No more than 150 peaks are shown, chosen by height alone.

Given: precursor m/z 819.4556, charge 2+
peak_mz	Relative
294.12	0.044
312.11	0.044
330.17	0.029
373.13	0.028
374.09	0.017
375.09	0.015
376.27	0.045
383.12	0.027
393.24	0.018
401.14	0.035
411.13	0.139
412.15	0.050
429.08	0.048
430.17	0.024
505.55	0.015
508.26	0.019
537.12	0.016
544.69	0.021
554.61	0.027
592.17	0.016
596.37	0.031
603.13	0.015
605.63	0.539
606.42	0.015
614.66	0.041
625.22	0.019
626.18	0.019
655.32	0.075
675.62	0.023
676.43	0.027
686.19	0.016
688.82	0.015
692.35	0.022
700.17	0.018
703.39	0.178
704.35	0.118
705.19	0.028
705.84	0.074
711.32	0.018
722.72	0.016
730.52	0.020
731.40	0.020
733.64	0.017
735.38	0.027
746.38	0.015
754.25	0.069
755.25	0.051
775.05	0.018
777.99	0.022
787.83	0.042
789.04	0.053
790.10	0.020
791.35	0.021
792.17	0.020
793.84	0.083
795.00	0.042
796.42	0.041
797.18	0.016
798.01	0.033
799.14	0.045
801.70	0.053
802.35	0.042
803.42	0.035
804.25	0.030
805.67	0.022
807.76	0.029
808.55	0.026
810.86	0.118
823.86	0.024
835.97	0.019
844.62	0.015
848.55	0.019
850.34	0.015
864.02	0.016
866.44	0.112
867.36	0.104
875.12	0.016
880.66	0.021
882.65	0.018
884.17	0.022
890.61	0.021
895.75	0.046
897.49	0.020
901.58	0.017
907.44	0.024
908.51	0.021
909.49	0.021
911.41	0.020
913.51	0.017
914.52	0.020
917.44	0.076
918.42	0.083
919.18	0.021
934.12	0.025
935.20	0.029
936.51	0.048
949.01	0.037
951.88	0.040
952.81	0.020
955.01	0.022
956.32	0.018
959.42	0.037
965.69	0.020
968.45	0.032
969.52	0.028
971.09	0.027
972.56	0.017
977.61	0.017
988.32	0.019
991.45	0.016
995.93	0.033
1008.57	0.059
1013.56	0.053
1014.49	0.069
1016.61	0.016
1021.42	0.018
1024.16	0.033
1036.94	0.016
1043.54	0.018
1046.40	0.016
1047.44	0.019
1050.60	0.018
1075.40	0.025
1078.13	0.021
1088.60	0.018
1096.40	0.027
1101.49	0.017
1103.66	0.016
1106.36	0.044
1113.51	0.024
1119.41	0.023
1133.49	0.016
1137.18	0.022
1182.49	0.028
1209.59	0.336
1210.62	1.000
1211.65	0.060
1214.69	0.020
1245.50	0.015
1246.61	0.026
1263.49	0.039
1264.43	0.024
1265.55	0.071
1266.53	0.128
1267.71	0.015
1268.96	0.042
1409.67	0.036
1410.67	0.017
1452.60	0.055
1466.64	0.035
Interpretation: EVTVPVFYPTEK[TMT6plex]
Conf.: 99%
Competing matches: none
Theoretical neutral mass: 1636.8915 Da | Error: +3.1 ppm | Bond coverage: 7 of 11 | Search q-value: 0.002 | Protein match: Cell surface glycoprotein MUC18 (MCAM, P43121) | Position in protein: 240-251 | Taxon: Homo sapiens | Precursor neutral mass: 1636.897 Da | Residues the ladder does not order: E1-V2, P5-V6, P9-E11
Matched peaks: 312.11 [b3-18]; 330.17 [b3]; 376.27 [y1]; 401.14 [a4]; 411.13 [b4-18]; 412.15 [b4-18 isotope]; 429.08 [b4]; 605.63 [y8^2+]; 703.39 [y4]; 866.44 [y5]; 917.44 [b8-18]; 918.42 [b8-17]; 1013.56 [y6]; 1014.49 [b9-18]; 1209.59 [y8]; 1409.67 [y10]; 1410.67 [y10 isotope]

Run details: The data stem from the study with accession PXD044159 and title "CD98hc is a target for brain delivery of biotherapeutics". Organism: Homo sapiens. Protein digestion was performed with trypsin. For these measurements the instrument was Orbitrap Fusion and fragmentation was done by CID. MS2 resolution: low (0.5 m/z tolerance).